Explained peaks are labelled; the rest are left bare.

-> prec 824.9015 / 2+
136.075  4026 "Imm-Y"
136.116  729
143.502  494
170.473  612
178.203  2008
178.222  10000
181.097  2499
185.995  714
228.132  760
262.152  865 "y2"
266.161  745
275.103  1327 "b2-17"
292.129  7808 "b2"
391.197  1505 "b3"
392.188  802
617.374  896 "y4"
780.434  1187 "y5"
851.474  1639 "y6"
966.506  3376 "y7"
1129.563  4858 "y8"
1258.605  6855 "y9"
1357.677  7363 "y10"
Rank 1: YQVEYDAYK[GG]LSR
Confidence: 0.99
Modified residues: a diglycine remnant of ubiquitin on K9; Molecular formula: C74H109N19O24; Cleavages seen: 8 of 11; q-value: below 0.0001; Protein match: Transmembrane protein 11, mitochondrial (TMEM11, P17152); Measured neutral mass: 1647.788 Da; Order not fixed by the main ion series: Y1-Q2, K9-L10, S11-R12

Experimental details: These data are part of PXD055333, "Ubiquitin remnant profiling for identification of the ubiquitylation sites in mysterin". Organism of origin: Homo sapiens. Conditions of this sample: strain: HEK293T; material: cells; genotype: mysterin RING finger mutant (H4014N) overexpression; extract: K-ε-GG ubiquitin remnant peptide enrichment. Proteins were proteolysed with trypsin. MS2 spectra: HCD, acquired on Orbitrap Fusion Lumos.